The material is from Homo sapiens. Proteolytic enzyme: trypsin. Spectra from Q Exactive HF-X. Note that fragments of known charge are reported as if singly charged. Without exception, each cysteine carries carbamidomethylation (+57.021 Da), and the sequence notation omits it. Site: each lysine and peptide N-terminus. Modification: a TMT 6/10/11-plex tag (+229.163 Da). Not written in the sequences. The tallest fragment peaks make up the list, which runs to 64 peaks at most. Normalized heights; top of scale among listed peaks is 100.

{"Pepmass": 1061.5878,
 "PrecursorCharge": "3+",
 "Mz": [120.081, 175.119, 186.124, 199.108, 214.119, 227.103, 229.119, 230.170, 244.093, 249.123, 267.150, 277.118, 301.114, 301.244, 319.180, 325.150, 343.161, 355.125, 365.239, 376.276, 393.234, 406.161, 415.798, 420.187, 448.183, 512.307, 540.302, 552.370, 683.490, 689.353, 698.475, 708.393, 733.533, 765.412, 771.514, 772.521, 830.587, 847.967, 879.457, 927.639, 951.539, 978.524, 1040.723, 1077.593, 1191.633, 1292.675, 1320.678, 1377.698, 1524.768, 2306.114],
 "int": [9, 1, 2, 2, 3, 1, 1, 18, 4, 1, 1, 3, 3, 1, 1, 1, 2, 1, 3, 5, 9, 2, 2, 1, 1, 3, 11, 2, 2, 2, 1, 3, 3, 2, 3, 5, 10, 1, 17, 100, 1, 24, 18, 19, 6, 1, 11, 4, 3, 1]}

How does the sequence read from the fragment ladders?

Precursor m/z 1061.5878, charge 3+, neutral mass 3181.742 Da.

y ladder as read from the C-terminus, with water plus a proton (19.018) as the base:
y1 376.276: +357.258 = K(+229.16)
y2 733.533: +357.257 = K(+229.16)
y3 830.587: +97.054 = P
y4 927.639: +97.052 = P
y5 1040.723: +113.084 = L/I
Step from the last y ion to MH+: 2142.03 = a gap of unknown composition

b ladder, starting at 1.007 for a proton, read from the N-terminus:
b1 393.234: +392.227 = Y with the terminal +229.16
b2 540.302: +147.068 = F
b4 708.393: +168.091 = a gap consistent with A + P
b5 765.412: +57.019 = G
b6 879.457: +114.045 = N
b7 978.524: +99.067 = V
b8 1077.593: +99.069 = V
b9 1191.633: +114.040 = N
b10 1320.678: +129.045 = E
b11 1377.698: +57.020 = G
b12 1524.768: +147.070 = F

b 1524.768 plus y 1040.723 differs from the neutral mass plus two protons by 618.27 = a gap of unknown composition

From these steps alone: YF<168.091>GNVVNEGF<618.27>LPPKK. L stands for leucine or isoleucine, which have the same mass.

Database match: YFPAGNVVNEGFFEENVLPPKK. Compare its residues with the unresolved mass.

- PA: calculated 168.090, observed 168.091
- FEENV: calculated 618.265, observed 618.27
Total: 3181.742 Da calculated, 3181.742 Da from the precursor.

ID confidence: 99%
Fragment annotation: 120.081 = F immonium; 186.124 = internal NV-CO; 214.119 = internal NV; 230.170 = tag ion; 244.093 = internal NE; 249.123 = internal FE-CO; 277.118 = internal FE; 301.114 = internal NEG; 325.150 = internal VNE-H2O; 343.161 = internal VNE; 365.239 = a1; 376.276 = y1; 393.234 = b1; 406.161 = internal FEE; 415.798 = y3 2+; 448.183 = internal NEGF; 512.307 = a2; 540.302 = b2; 552.370 = internal PPK; 708.393 = b4; 733.533 = y2; 765.412 = b5; 830.587 = y3; 879.457 = b6; 927.639 = y4; 978.524 = b7; 1040.723 = y5; 1077.593 = b8; 1191.633 = b9; 1292.675 = a10; 1320.678 = b10; 1377.698 = b11; 1524.768 = b12